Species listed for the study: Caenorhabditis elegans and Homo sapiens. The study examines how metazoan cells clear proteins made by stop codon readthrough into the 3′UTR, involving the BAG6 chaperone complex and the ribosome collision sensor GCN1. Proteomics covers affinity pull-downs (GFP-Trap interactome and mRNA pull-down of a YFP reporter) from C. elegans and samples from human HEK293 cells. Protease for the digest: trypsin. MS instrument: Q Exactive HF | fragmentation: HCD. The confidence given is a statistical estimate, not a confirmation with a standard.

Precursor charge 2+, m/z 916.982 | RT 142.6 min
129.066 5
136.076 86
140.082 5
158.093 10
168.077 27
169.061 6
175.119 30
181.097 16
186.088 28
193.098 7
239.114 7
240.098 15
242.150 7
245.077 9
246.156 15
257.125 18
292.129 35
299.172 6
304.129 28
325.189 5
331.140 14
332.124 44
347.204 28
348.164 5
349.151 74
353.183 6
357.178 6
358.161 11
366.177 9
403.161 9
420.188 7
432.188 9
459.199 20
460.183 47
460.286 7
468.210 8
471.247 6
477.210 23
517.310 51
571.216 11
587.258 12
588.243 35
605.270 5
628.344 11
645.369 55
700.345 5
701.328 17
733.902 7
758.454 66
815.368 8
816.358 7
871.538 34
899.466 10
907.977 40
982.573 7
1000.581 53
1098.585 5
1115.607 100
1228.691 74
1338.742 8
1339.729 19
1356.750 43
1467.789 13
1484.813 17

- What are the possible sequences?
  QGYQQLDEIIQGLTAR (prob. 99%)

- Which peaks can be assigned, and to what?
  175.119,y1
246.156,y2
347.204,y3
460.286,y4
517.310,y5
645.369,y6
758.454,y7
871.538,y8
1000.581,y9
1115.607,y10
1228.691,y11
1356.750,y12
1484.813,y13
186.088,b2
349.151,b3
477.210,b4
605.270,b5
628.344,y6-17
982.573,y9-18
1098.585,y10-17
1338.742,y12-18
1339.729,y12-17
1467.789,y13-17
733.902,y13-18^2
168.077,b2-18
169.061,b2-17
331.140,b3-18
332.124,b3-17
459.199,b4-18
460.183,b4-17
587.258,b5-18
588.243,b5-17
700.345,b6-18
701.328,b6-17
815.368,b7-18
816.358,b7-17
158.093,a2
907.977,parent-18^2
242.150,QL internal
245.077,DE internal
257.125,QQ internal
292.129,YQ internal
299.172,IQG internal
357.178,QLD internal
358.161,LDE internal
420.188,YQQ internal
471.247,LDEI internal
136.076,imm(Y)

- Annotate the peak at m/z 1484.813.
  For m/z 1484.813, the assignment is y13: the last 13 residues (QQLDEIIQGLTAR), charge 1+.

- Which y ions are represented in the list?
  y1, y2, y3, y4, y5, y6, y7, y8, y9, y10, y11, y12 and y13.

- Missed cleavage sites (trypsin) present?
  No missed cleavages.

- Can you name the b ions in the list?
  b2, b3, b4 and b5.